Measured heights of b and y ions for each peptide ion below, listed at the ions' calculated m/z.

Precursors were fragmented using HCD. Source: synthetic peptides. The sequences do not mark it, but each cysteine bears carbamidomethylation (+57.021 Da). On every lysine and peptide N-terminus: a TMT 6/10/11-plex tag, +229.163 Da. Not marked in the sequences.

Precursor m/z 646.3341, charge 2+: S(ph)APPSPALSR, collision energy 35
• 175.119 → 84 (y1);
• 262.151 → 6 (y2);
• 375.235 → 5 (y3);
• 397.169 → 44 (b1);
• 412.735 → 17 (y8(2+));
• 446.272 → 4 (y4);
• 468.206 → 13 (b2);
• 543.325 → 19 (y5);
• 630.357 → 7 (y6);
• 727.410 → 19 (y7);
• 749.343 → 10 (b5);
• 824.462 → 100 (y8);
• 895.500 → 39 (y9);
• 917.433 → 9 (b7);
• 1117.549 → 7 (b9)

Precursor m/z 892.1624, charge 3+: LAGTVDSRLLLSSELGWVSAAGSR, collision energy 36
• 175.119 → 10 (y1);
• 343.254 → 17 (b1);
• 414.291 → 10 (b2);
• 515.298 → 7 (b8(2+));
• 548.279 → 7 (y6);
• 572.361 → 7 (b4);
• 647.347 → 3 (y7);
• 671.429 → 7 (b5);
• 771.956 → 3 (b13(2+));
• 786.456 → 59 (b6);
• 836.478 → 10 (b14(2+));
• 890.448 → 10 (y9);
• 921.530 → 14 (b16(2+));
• 945.016 → 100 (y18(2+));
• 1003.532 → 14 (y10);
• 1014.570 → 7 (b17(2+));
• 1064.104 → 7 (b18(2+));
• 1131.098 → 7 (y22(2+));
• 1132.575 → 3 (y11);
• 1166.616 → 17 (y23(2+));
• 1219.607 → 7 (y12);
• 1250.684 → 7 (b23(2+));
• 1306.639 → 10 (y13);
• 1419.723 → 7 (y14)

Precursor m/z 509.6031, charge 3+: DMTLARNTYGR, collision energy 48
• 175.119 → 92 (y1);
• 232.140 → 26 (y2);
• 345.197 → 96 (b1);
• 383.701 → 3 (y6(2+));
• 395.204 → 29 (y3);
• 419.220 → 3 (y7(2+));
• 459.257 → 13 (b6(2+));
• 475.762 → 4 (y8(2+));
• 476.238 → 75 (b2);
• 496.251 → 24 (y4);
• 516.279 → 8 (b7(2+));
• 526.286 → 4 (y9(2+));
• 566.803 → 4 (b8(2+));
• 577.285 → 100 (b3);
• 591.806 → 17 (y10(2+));
• 610.294 → 32 (y5);
• 690.369 → 31 (b4);
• 761.406 → 13 (b5)

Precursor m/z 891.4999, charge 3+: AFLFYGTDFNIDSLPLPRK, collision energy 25
• 301.207 → 15 (b1);
• 315.218 → 4 (y3(2+));
• 376.276 → 5 (y1);
• 420.287 → 9 (y5(2+));
• 448.276 → 13 (b2);
• 476.829 → 6 (y6(2+));
• 520.345 → 100 (y7(2+));
• 561.360 → 22 (b3);
• 691.422 → 4 (y10(2+));
• 708.428 → 19 (b4);
• 764.956 → 44 (y11(2+));
• 839.566 → 20 (y5);
• 871.492 → 27 (b5);
• 872.993 → 6 (y13(2+));
• 901.504 → 26 (y14(2+));
• 983.036 → 23 (y15(2+));
• 1029.561 → 6 (b7);
• 1039.682 → 4 (y7);
• 1056.570 → 27 (y16(2+));
• 1113.112 → 13 (y17(2+));
• 1144.588 → 24 (b8);
• 1186.646 → 12 (y18(2+));
• 1633.810 → 18 (b12)

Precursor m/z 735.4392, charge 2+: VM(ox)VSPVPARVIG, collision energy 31
• 189.123 → 8 (y2);
• 288.192 → 2 (y3);
• 329.239 → 100 (b1);
• 444.293 → 4 (y4);
• 476.274 → 25 (b2);
• 515.330 → 2 (y5);
• 575.342 → 23 (b3);
• 591.847 → 58 (b9(2+));
• 612.383 → 32 (y6);
• 641.381 → 26 (b10(2+));
• 662.374 → 29 (b4);
• 697.923 → 61 (b11(2+));
• 711.451 → 2 (y7);
• 808.504 → 39 (y8);
• 858.496 → 47 (b6);
• 895.536 → 32 (y9);
• 994.604 → 13 (y10);
• 1026.586 → 2 (b8);
• 1141.640 → 16 (y11)

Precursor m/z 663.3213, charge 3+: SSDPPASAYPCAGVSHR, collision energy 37
• 175.119 → 19 (y1);
• 312.178 → 3 (y2);
• 317.202 → 4 (b1);
• 393.687 → 1 (y7(2+));
• 399.210 → 5 (y3);
• 404.234 → 5 (b2);
• 442.214 → 3 (y8(2+));
• 519.261 → 100 (b3);
• 555.300 → 7 (y5);
• 616.314 → 32 (b4);
• 626.337 → 13 (y6);
• 784.404 → 5 (b6);
• 786.368 → 13 (y7);
• 871.436 → 6 (b7);
• 883.420 → 33 (y8);
• 942.473 → 4 (b8);
• 1046.484 → 3 (y9);
• 1117.521 → 1 (y10);
• 1204.553 → 1 (y11)

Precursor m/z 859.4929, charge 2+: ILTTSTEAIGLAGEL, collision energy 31
• 132.102 → 5 (y1);
• 261.145 → 4 (y2);
• 318.166 → 4 (y3);
• 343.254 → 10 (b1);
• 389.203 → 9 (y4);
• 456.338 → 7 (b2);
• 557.386 → 8 (b3);
• 559.309 → 6 (y6);
• 658.434 → 10 (b4);
• 745.466 → 17 (b5);
• 846.513 → 12 (b6);
• 975.556 → 35 (b7);
• 1046.593 → 100 (b8);
• 1159.677 → 36 (b9);
• 1216.699 → 41 (b10);
• 1329.783 → 12 (b11)

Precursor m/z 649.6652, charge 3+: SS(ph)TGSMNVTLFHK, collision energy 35
• 257.171 → 53 (y2(2+));
• 317.202 → 4 (b1);
• 330.705 → 23 (y3(2+));
• 376.276 → 100 (y1);
• 387.247 → 8 (y4(2+));
• 437.771 → 14 (y5(2+));
• 513.335 → 88 (y2);
• 642.270 → 5 (b4);
• 660.403 → 66 (y3);
• 729.302 → 11 (b5);
• 773.487 → 24 (y4);
• 860.342 → 6 (b6);
• 874.535 → 21 (y5);
• 974.385 → 23 (b7);
• 1073.454 → 4 (b8)

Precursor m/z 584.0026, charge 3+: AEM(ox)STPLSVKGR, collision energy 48
• 175.119 → 45 (y1);
• 232.140 → 18 (y2);
• 295.203 → 5 (y3(2+));
• 301.207 → 93 (b1);
• 344.737 → 10 (y4(2+));
• 388.253 → 13 (y5(2+));
• 430.250 → 100 (b2);
• 444.795 → 5 (y6(2+));
• 493.321 → 90 (y7(2+));
• 543.845 → 22 (y8(2+));
• 577.285 → 12 (b3);
• 587.361 → 12 (y9(2+));
• 589.398 → 8 (y3);
• 664.317 → 4 (b4);
• 688.467 → 6 (y4);
• 775.499 → 18 (y5);
• 888.583 → 9 (y6);
• 985.636 → 28 (y7);
• 1086.683 → 2 (y8);
• 1173.715 → 4 (y9)

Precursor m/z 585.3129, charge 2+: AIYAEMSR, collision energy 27
• 175.119 → 64 (y1);
• 262.151 → 8 (y2);
• 301.207 → 38 (b1);
• 393.191 → 85 (y3);
• 414.291 → 29 (b2);
• 577.355 → 22 (b3);
• 648.392 → 28 (b4);
• 756.334 → 32 (y6);
• 777.434 → 100 (b5);
• 869.419 → 29 (y7);
• 908.475 → 28 (b6);
• 995.507 → 30 (b7)

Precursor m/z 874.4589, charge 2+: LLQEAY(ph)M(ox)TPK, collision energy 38
• 343.254 → 53 (b1);
• 376.276 → 14 (y1);
• 456.338 → 37 (b2);
• 473.328 → 100 (y2);
• 574.376 → 13 (y3);
• 584.397 → 28 (b3);
• 713.440 → 25 (b4);
• 721.412 → 2 (y4);
• 784.477 → 21 (b5);
• 964.441 → 2 (y5);
• 1027.506 → 11 (b6);
• 1035.478 → 3 (y6);
• 1174.542 → 2 (b7);
• 1405.664 → 1 (y9)

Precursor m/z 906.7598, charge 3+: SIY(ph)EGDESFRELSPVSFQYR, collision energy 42
• 175.119 → 100 (y1);
• 317.202 → 64 (b1);
• 338.182 → 24 (y2);
• 430.286 → 49 (b2);
• 466.241 → 13 (y3);
• 613.309 → 15 (y4);
• 673.316 → 15 (b3);
• 700.341 → 39 (y5);
• 747.329 → 8 (b10(2+));
• 764.899 → 9 (y12(2+));
• 799.410 → 17 (y6);
• 802.359 → 22 (b4);
• 808.415 → 24 (y13(2+));
• 811.850 → 14 (b11(2+));
• 859.380 → 17 (b5);
• 868.393 → 9 (b12(2+));
• 872.936 → 57 (y14(2+));
• 896.462 → 71 (y7);
• 911.909 → 9 (b13(2+));
• 958.961 → 19 (y16(2+));
• 974.407 → 44 (b6);
• 983.495 → 46 (y8);
• 1023.482 → 12 (y17(2+));
• 1096.579 → 27 (y9);
• 1103.450 → 14 (b7);
• 1225.621 → 36 (y10)